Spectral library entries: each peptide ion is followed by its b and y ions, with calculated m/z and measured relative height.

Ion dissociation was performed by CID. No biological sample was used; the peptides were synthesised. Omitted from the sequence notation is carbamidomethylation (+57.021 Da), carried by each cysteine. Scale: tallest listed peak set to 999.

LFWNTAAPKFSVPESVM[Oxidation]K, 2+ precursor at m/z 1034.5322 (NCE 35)
Mz 1264.661, y 999, annotation y11
Mz 706.344, y 673, annotation y6
Mz 1362.720, y 522, annotation b12
Mz 1335.698, y 335, annotation y12
Mz 804.404, y 193, annotation b7
Mz 1406.735, y 154, annotation y13
Mz 1588.816, y 141, annotation b14
Mz 480.249, y 106, annotation y4
Mz 892.444, y 103, annotation y8
Mz 805.412, y 99, annotation y7
Mz 1774.916, y 93, annotation b16
Mz 1176.620, y 83, annotation b10
Mz 1507.782, y 66, annotation y14
Mz 811.416, y 61, annotation y15²⁺
Mz 1263.652, y 61, annotation b11
Mz 733.367, y 43, annotation b6
Mz 662.330, y 41, annotation b5
Mz 561.282, y 40, annotation b4
Mz 1167.608, y 32, annotation y10
Mz 1675.848, y 30, annotation b15
Mz 754.395, y 23, annotation y14²⁺
Mz 1039.513, y 23, annotation y9
Mz 838.428, y 15, annotation b15²⁺
Mz 632.834, y 14, annotation y11²⁺
Mz 668.352, y 13, annotation y12²⁺
Mz 609.291, y 13, annotation y5
Mz 294.148, y 13, annotation y2
Mz 887.962, y 12, annotation b16²⁺
Mz 447.239, y 11, annotation b3
Mz 393.217, y 11, annotation y3
Mz 1921.952, y 9, annotation b17
Mz 794.912, y 8, annotation b14²⁺
Mz 515.279, y 8, annotation b9²⁺
Mz 1807.905, y 8, annotation y16
Mz 584.308, y 7, annotation y10²⁺
Mz 1459.773, y 3, annotation b13
Mz 1029.552, y 3, annotation b9
Mz 520.260, y 1, annotation y9²⁺

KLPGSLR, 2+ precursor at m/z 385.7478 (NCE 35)
Mz 529.309, y 999, annotation y5
Mz 642.393, y 152, annotation y6
Mz 242.150, y 150, annotation b5²⁺
Mz 242.186, y 150, annotation b2
Mz 265.158, y 114, annotation y5²⁺
Mz 321.700, y 70, annotation y6²⁺
Mz 175.119, y 53, annotation y1
Mz 432.257, y 27, annotation y4
Mz 375.235, y 22, annotation y3
Mz 288.203, y 14, annotation y2
Mz 596.377, y 11, annotation b6
Mz 339.239, y 9, annotation b3
Mz 483.293, y 8, annotation b5
Mz 396.261, y 6, annotation b4

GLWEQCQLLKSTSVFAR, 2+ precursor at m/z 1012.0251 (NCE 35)
Mz 767.405, y 999, annotation y7
Mz 895.500, y 758, annotation y8
Mz 926.972, y 402, annotation y15²⁺
Mz 1409.757, y 344, annotation y12
Mz 1121.668, y 262, annotation y10
Mz 1249.726, y 240, annotation y11
Mz 1128.551, y 226, annotation b9
Mz 680.373, y 205, annotation y6
Mz 769.411, y 196, annotation y13²⁺
Mz 833.933, y 145, annotation y14²⁺
Mz 1537.816, y 132, annotation y13
Mz 579.325, y 120, annotation y5
Mz 393.224, y 103, annotation y3
Mz 1343.678, y 76, annotation b11
Mz 705.382, y 66, annotation y12²⁺
Mz 902.383, y 52, annotation b7
Mz 1666.858, y 50, annotation y14
Mz 1630.826, y 48, annotation b14
Mz 486.235, y 46, annotation b4
Mz 492.293, y 45, annotation y4
Mz 1256.646, y 44, annotation b10
Mz 357.192, y 42, annotation b3
Mz 983.514, y 41, annotation y16²⁺
Mz 1848.931, y 31, annotation b16
Mz 614.293, y 31, annotation b5
Mz 1444.725, y 29, annotation b12
Mz 774.324, y 27, annotation b6
Mz 1777.894, y 26, annotation b15
Mz 1015.467, y 21, annotation b8
Mz 625.367, y 19, annotation y11²⁺
Mz 561.338, y 17, annotation y10²⁺
Mz 672.342, y 16, annotation b11²⁺
Mz 889.451, y 15, annotation b15²⁺
Mz 1531.757, y 13, annotation b13
Mz 722.866, y 13, annotation b12²⁺
Mz 1852.937, y 13, annotation y15
Mz 815.917, y 12, annotation b14²⁺
Mz 1008.584, y 8, annotation y9
Mz 448.253, y 1, annotation y8²⁺

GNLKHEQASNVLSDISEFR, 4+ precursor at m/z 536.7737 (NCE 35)
Mz 747.371, y 999, annotation b14²⁺
Mz 589.799, y 799, annotation b11²⁺
Mz 590.304, y 799, annotation y10²⁺
Mz 431.230, y 454, annotation b12³⁺
Mz 322.187, y 346, annotation y2
Mz 322.498, y 346, annotation b9³⁺
Mz 853.405, y 218, annotation y7
Mz 646.341, y 193, annotation b12²⁺
Mz 460.241, y 160, annotation b13³⁺
Mz 427.206, y 156, annotation y7²⁺
Mz 451.230, y 122, annotation y3
Mz 498.583, y 120, annotation b14³⁺
Mz 689.857, y 103, annotation b13²⁺
Mz 651.346, y 81, annotation y5
Mz 803.913, y 78, annotation b15²⁺
Mz 766.373, y 58, annotation y6
Mz 383.690, y 47, annotation y6²⁺
Mz 269.635, y 36, annotation y4²⁺
Mz 269.808, y 36, annotation b7³⁺
Mz 326.177, y 35, annotation y5²⁺
Mz 483.244, y 34, annotation b9²⁺
Mz 483.748, y 34, annotation y8²⁺
Mz 657.325, y 27, annotation b18³⁺
Mz 175.119, y 25, annotation y1
Mz 878.448, y 23, annotation b8
Mz 393.535, y 18, annotation b11³⁺
Mz 696.355, y 16, annotation y18³⁺
Mz 608.302, y 14, annotation b17³⁺
Mz 550.310, y 12, annotation b5
Mz 669.338, y 12, annotation y12²⁺
Mz 658.341, y 11, annotation y17³⁺
Mz 733.368, y 9, annotation y13²⁺
Mz 847.429, y 8, annotation b16²⁺
Mz 620.646, y 8, annotation y16³⁺
Mz 538.262, y 7, annotation y4
Mz 226.119, y 7, annotation y3²⁺
Mz 404.209, y 7, annotation b7²⁺
Mz 679.352, y 7, annotation b6
Mz 227.122, y 6, annotation b6³⁺
Mz 807.411, y 5, annotation b7
Mz 577.948, y 4, annotation y15³⁺
Mz 413.251, y 3, annotation b4
Mz 797.889, y 3, annotation y14²⁺
Mz 966.489, y 3, annotation y8
Mz 439.728, y 2, annotation b8²⁺
Mz 911.950, y 2, annotation b17²⁺
Mz 340.180, y 2, annotation b6²⁺
Mz 293.487, y 2, annotation b8³⁺
Mz 533.282, y 1, annotation y9²⁺
Mz 184.108, y 1, annotation b5³⁺
Mz 207.129, y 1, annotation b4²⁺
Mz 285.156, y 1, annotation b3
Mz 930.466, y 1, annotation y16²⁺
Mz 172.072, y 1, annotation b2
Mz 1079.523, y 1, annotation b10
Mz 866.418, y 1, annotation y15²⁺
Mz 965.480, y 1, annotation b9

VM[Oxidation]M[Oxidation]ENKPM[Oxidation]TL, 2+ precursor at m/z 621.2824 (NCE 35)
Mz 995.454, y 999, annotation y8
Mz 477.238, y 803, annotation y4
Mz 555.735, y 716, annotation b9²⁺
Mz 605.333, y 461, annotation y5
Mz 571.748, y 441, annotation y9²⁺
Mz 765.327, y 406, annotation b6
Mz 523.189, y 393, annotation b4
Mz 505.211, y 271, annotation b8²⁺
Mz 247.111, y 271, annotation b2
Mz 1009.415, y 265, annotation b8
Mz 719.376, y 252, annotation y6
Mz 637.232, y 249, annotation b5
Mz 848.418, y 224, annotation y7
Mz 233.150, y 130, annotation y2
Mz 394.146, y 130, annotation b3
Mz 498.230, y 87, annotation y8²⁺
Mz 380.185, y 30, annotation y3
Mz 862.380, y 25, annotation b7
Mz 303.170, y 7, annotation y5²⁺
Mz 424.713, y 6, annotation y7²⁺
Mz 1110.463, y 4, annotation b9
Mz 360.191, y 2, annotation y6²⁺
Mz 383.167, y 1, annotation b6²⁺

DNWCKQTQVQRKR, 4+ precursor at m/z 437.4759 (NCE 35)
Mz 407.754, y 999, annotation y6²⁺
Mz 416.156, y 631, annotation b3
Mz 416.674, y 631, annotation b6²⁺
Mz 522.307, y 515, annotation y8²⁺
Mz 230.077, y 412, annotation b2
Mz 230.161, y 412, annotation y3²⁺
Mz 343.725, y 396, annotation y5²⁺
Mz 175.119, y 159, annotation y1
Mz 544.623, y 154, annotation y12³⁺
Mz 467.198, y 144, annotation b7²⁺
Mz 305.854, y 118, annotation y7³⁺
Mz 352.645, y 115, annotation b5²⁺
Mz 576.187, y 98, annotation b4
Mz 482.230, y 88, annotation b11³⁺
Mz 348.540, y 87, annotation y8³⁺
Mz 531.227, y 78, annotation b8²⁺
Mz 704.282, y 60, annotation b5
Mz 586.355, y 60, annotation y9²⁺
Mz 587.374, y 56, annotation y4
Mz 272.172, y 46, annotation y6³⁺
Mz 294.190, y 41, annotation y4²⁺
Mz 303.214, y 31, annotation y2
Mz 229.486, y 23, annotation y5³⁺
Mz 686.442, y 22, annotation y5
Mz 666.370, y 21, annotation y10²⁺
Mz 832.341, y 15, annotation b6
Mz 152.111, y 15, annotation y2²⁺
Mz 816.431, y 5, annotation y12²⁺
Mz 814.501, y 4, annotation y6
Mz 933.388, y 3, annotation b7
Mz 759.410, y 3, annotation y11²⁺
Mz 153.777, y 2, annotation y3³⁺

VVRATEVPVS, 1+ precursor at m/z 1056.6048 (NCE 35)
Mz 656.373, y 999, annotation b6
Mz 951.562, y 578, annotation b9
Mz 755.441, y 439, annotation b7
Mz 355.245, y 73, annotation b3
Mz 527.330, y 62, annotation b5
Mz 858.468, y 54, annotation y8
Mz 852.494, y 53, annotation b8
Mz 401.239, y 33, annotation y4
Mz 957.536, y 27, annotation y9
Mz 426.282, y 26, annotation b4
Mz 702.367, y 9, annotation y7
Mz 302.171, y 7, annotation y3
Mz 631.330, y 5, annotation y6
Mz 530.282, y 1, annotation y5

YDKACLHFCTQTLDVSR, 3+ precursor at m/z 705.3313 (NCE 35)
Mz 854.401, y 999, annotation y14²⁺
Mz 690.378, y 419, annotation y6
Mz 919.484, y 398, annotation y8
Mz 918.448, y 382, annotation y15²⁺
Mz 818.437, y 353, annotation y7
Mz 818.882, y 353, annotation y13²⁺
Mz 682.325, y 323, annotation y11²⁺
Mz 361.219, y 311, annotation y3
Mz 589.330, y 286, annotation y5
Mz 888.403, y 275, annotation b7
Mz 877.387, y 270, annotation b14²⁺
Mz 1079.515, y 237, annotation y9
Mz 476.246, y 229, annotation y4
Mz 648.779, y 188, annotation b10²⁺
Mz 598.255, y 168, annotation b9²⁺
Mz 518.239, y 146, annotation b8²⁺
Mz 1226.583, y 145, annotation y10
Mz 444.705, y 121, annotation b7²⁺
Mz 751.344, y 103, annotation b6
Mz 613.795, y 95, annotation y10²⁺
Mz 738.867, y 94, annotation y12²⁺
Mz 763.332, y 93, annotation b12²⁺
Mz 478.230, y 92, annotation b4
Mz 638.260, y 79, annotation b5
Mz 975.962, y 70, annotation y16²⁺
Mz 460.246, y 65, annotation y8²⁺
Mz 1035.472, y 59, annotation b8
Mz 279.098, y 46, annotation b2
Mz 970.438, y 32, annotation b16²⁺
Mz 540.261, y 31, annotation y9²⁺
Mz 262.151, y 31, annotation y2
Mz 407.193, y 30, annotation b3
Mz 712.808, y 23, annotation b11²⁺
Mz 926.921, y 21, annotation b15²⁺
Mz 1195.502, y 17, annotation b9
Mz 295.169, y 12, annotation y5²⁺
Mz 1363.642, y 10, annotation y11
Mz 238.627, y 9, annotation y4²⁺
Mz 1296.550, y 6, annotation b10
Mz 409.722, y 5, annotation y7²⁺
Mz 1476.726, y 3, annotation y12
Mz 376.176, y 3, annotation b6²⁺
Mz 1636.757, y 2, annotation y13

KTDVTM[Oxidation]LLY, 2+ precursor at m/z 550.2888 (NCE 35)
Mz 918.496, y 999, annotation b8
Mz 459.752, y 738, annotation b8²⁺
Mz 805.412, y 410, annotation b7
Mz 182.081, y 307, annotation y1
Mz 403.210, y 200, annotation b7²⁺
Mz 444.245, y 138, annotation b4
Mz 692.328, y 99, annotation b6
Mz 295.165, y 92, annotation y2
Mz 656.332, y 84, annotation y5
Mz 408.249, y 32, annotation y3
Mz 345.177, y 10, annotation b3
Mz 346.668, y 8, annotation b6²⁺
Mz 870.428, y 6, annotation y7
Mz 755.401, y 5, annotation y6
Mz 230.150, y 4, annotation b2
Mz 545.293, y 2, annotation b5
Mz 555.285, y 1, annotation y4
Mz 971.475, y 1, annotation y8
Mz 273.150, y 1, annotation b5²⁺

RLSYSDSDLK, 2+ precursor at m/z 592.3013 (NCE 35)
Mz 924.406, y 999, annotation b8
Mz 722.347, y 517, annotation b6
Mz 1037.490, y 443, annotation b9
Mz 462.256, y 392, annotation y4
Mz 260.197, y 253, annotation y2
Mz 577.283, y 67, annotation y5
Mz 520.288, y 57, annotation b4
Mz 357.224, y 55, annotation b3
Mz 809.379, y 54, annotation b7
Mz 414.193, y 39, annotation y7²⁺
Mz 405.193, y 32, annotation b7²⁺
Mz 1027.494, y 31, annotation y9
Mz 519.249, y 29, annotation b9²⁺
Mz 664.315, y 28, annotation y6
Mz 270.192, y 28, annotation b2
Mz 827.378, y 28, annotation y7
Mz 607.320, y 27, annotation b5
Mz 914.410, y 24, annotation y8
Mz 457.709, y 22, annotation y8²⁺
Mz 375.224, y 22, annotation y3
Mz 514.251, y 22, annotation y9²⁺
Mz 304.164, y 8, annotation b5²⁺
Mz 289.145, y 6, annotation y5²⁺

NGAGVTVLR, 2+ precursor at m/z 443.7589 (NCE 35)
Mz 488.319, y 999, annotation y4
Mz 644.409, y 917, annotation y6
Mz 243.109, y 374, annotation b3
Mz 399.199, y 313, annotation b5
Mz 387.271, y 211, annotation y3
Mz 587.388, y 159, annotation y5
Mz 172.072, y 145, annotation b2
Mz 715.446, y 125, annotation y7
Mz 300.130, y 99, annotation b4
Mz 288.203, y 80, annotation y2
Mz 175.119, y 39, annotation y1
Mz 500.246, y 29, annotation b6
Mz 712.399, y 22, annotation b8
Mz 599.315, y 19, annotation b7
Mz 772.468, y 18, annotation y8
Mz 358.227, y 14, annotation y7²⁺
Mz 322.708, y 10, annotation y6²⁺
Mz 294.197, y 3, annotation y5²⁺

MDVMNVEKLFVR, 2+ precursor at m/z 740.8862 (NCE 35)
Mz 617.852, y 999, annotation y10²⁺
Mz 791.477, y 407, annotation y6
Mz 1004.589, y 330, annotation y8
Mz 662.435, y 274, annotation y5
Mz 568.318, y 252, annotation y9²⁺
Mz 890.546, y 220, annotation y7
Mz 534.340, y 204, annotation y4
Mz 675.366, y 165, annotation y11²⁺
Mz 1135.629, y 155, annotation y9
Mz 421.256, y 152, annotation y3
Mz 346.143, y 130, annotation b3
Mz 1060.517, y 97, annotation b9
Mz 690.295, y 91, annotation b6
Mz 502.798, y 72, annotation y8²⁺
Mz 591.227, y 68, annotation b5
Mz 247.075, y 63, annotation b2
Mz 1306.653, y 43, annotation b11
Mz 819.338, y 42, annotation b7
Mz 1207.585, y 33, annotation b10
Mz 604.296, y 32, annotation b10²⁺
Mz 274.187, y 30, annotation y2
Mz 1234.698, y 26, annotation y10
Mz 445.777, y 15, annotation y7²⁺
Mz 947.432, y 13, annotation b8
Mz 477.184, y 12, annotation b4
Mz 474.220, y 11, annotation b8²⁺
Mz 1349.725, y 10, annotation y11
Mz 396.242, y 4, annotation y6²⁺

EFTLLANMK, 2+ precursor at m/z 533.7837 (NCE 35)
Mz 463.233, y 999, annotation y4
Mz 576.317, y 549, annotation y5
Mz 392.196, y 292, annotation y3
Mz 790.449, y 165, annotation y7
Mz 395.728, y 135, annotation y7²⁺
Mz 689.401, y 117, annotation y6
Mz 604.334, y 54, annotation b5
Mz 675.371, y 50, annotation b6
Mz 278.153, y 40, annotation y2
Mz 277.118, y 39, annotation b2
Mz 491.250, y 37, annotation b4
Mz 345.204, y 34, annotation y6²⁺
Mz 920.455, y 24, annotation b8
Mz 789.414, y 22, annotation b7
Mz 378.166, y 21, annotation b3
Mz 469.262, y 21, annotation y8²⁺
Mz 937.518, y 8, annotation y8
Mz 232.120, y 3, annotation y4²⁺